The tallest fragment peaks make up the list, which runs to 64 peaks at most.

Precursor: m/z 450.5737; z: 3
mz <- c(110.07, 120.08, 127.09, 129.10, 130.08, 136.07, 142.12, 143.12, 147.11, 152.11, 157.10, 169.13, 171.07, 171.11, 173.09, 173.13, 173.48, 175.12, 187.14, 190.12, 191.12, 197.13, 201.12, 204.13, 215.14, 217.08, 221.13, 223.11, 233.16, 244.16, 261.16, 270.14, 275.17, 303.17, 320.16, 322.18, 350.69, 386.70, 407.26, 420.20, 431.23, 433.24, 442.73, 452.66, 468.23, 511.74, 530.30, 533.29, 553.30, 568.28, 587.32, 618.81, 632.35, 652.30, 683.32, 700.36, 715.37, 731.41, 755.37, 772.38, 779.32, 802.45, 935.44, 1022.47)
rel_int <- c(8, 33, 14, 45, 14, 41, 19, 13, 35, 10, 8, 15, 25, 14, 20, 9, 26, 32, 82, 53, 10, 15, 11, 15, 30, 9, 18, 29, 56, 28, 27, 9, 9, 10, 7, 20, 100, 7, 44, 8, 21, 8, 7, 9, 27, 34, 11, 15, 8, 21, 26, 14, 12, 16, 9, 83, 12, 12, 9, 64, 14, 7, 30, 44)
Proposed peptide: LTLSYGGEREPK
How sure: 99%
Mods: none
Molecular formula: C59H96N16O20
Error: +0.4 ppm
Bond coverage: 8 of 11
Observed mass: 1348.699 Da
Residues the ladder does not order: G7-E10
Matched peaks: 129.10 y1-H2O; 130.08 y1-NH3; 136.07 imm Y; 147.11 y1; 187.14 a2; 197.13 b2-H2O; 215.14 b2; 244.16 y2; 386.70 y7++; 468.23 y8++; 511.74 y9++; 568.28 y10++; 618.81 y11++; 715.37 y6; 755.37 y7-NH3; 772.38 y7; 935.44 y8; 1022.47 y9
Probably mixed in: VAVVITDGK, 2+, precursor 451.27. Ions: 171.11 b2; 204.13 y2; 420.20 y4; 533.29 y5; 632.35 y6; 802.45 y8

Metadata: Source species: Labeo rohita. Conditions of this sample: material: intestine tissue; treatment: vehicle (PBS injection); time: 48 hours post infection. Proteolysis: trypsin. Instrument: Orbitrap Fusion (fragmentation by HCD).